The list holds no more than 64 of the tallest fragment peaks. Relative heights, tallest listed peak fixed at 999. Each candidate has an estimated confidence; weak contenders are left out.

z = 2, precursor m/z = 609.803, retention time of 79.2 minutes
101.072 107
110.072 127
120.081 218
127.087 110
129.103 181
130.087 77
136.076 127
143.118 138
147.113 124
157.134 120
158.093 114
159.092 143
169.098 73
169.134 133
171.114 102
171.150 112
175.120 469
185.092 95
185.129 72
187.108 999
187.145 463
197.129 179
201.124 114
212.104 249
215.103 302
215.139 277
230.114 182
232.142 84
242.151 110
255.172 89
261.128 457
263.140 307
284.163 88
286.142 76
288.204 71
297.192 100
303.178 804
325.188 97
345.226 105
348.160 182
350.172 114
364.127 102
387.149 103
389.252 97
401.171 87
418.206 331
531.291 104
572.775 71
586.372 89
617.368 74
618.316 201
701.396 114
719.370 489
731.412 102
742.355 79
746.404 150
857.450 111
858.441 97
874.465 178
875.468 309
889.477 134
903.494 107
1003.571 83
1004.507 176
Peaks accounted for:
187.108 → a2
303.178 → y3
719.370 → y7
175.120 → y1
418.206 → y4
215.103 → b2
1004.507 → y10
889.477 → y9
158.093 → y1-NH3
531.291 → y5
387.149 → b4
232.142 → y2
286.142 → int DGL
Likeliest peptide: DVDGLTSIN[Deamidated]AGR (99%)
Mods: deamidation on N9; Formula: C49H83N15O21; Monoisotopic mass: 1217.5888 Da; Explained intensity: 36%; Cleavages seen: 9 of 11; Order not shown by the fragments: D1-V2, T6-S7

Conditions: This one is from Homo sapiens. Note that fragmentation was by HCD.